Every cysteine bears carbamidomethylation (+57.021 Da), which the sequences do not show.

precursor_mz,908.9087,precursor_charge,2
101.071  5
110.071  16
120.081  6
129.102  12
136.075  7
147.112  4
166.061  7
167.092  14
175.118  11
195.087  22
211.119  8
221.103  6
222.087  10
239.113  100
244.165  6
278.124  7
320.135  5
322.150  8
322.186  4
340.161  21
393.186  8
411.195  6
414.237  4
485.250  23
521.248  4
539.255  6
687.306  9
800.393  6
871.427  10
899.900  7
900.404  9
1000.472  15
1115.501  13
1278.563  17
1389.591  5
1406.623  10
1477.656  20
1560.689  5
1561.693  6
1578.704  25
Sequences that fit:
- THTAQYDEAISDYFR (near certain, 99%)
Modified residues: none | Theoretical neutral mass: 1815.8064 Da | Error: -2.0 ppm | Intensity explained: 81% | Bond coverage: 12 of 14 | From protein: Bifunctional purine biosynthesis protein ATIC (ATIC, P31939) | Position in protein: 180-194 | Taxon: Homo sapiens | Stretches of unproven order: T1-H2, S11-D12
Explained peaks:
101.071  5 = Imm-Q
110.071  16 = Imm-H
120.081  6 = Imm-F
129.102  12 = ?
136.075  7 = Imm-Y
147.112  4 = ?
166.061  7 = ?
167.092  14 = ?
175.118  11 = y1
195.087  22 = ?
211.119  8 = a2
221.103  6 = b2-H2O
222.087  10 = ?
239.113  100 = b2
244.165  6 = ?
278.124  7 = ?
320.135  5 = ?
322.150  8 = b3-H2O
322.186  4 = y2
340.161  21 = b3
393.186  8 = b4-H2O
411.195  6 = b4
414.237  4 = ?
485.250  23 = y3
521.248  4 = b5-H2O
539.255  6 = b5
687.306  9 = y5
800.393  6 = y6
871.427  10 = y7
899.900  7 = prec-H2O^2+
900.404  9 = prec-NH3^2+
1000.472  15 = y8
1115.501  13 = y9
1278.563  17 = y10
1389.591  5 = y11-NH3
1406.623  10 = y11
1477.656  20 = y12
1560.689  5 = y13-H2O
1561.693  6 = y13-H2O isotope
1578.704  25 = y13

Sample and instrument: Species of origin: Homo sapiens. Fragmentation was done with HCD.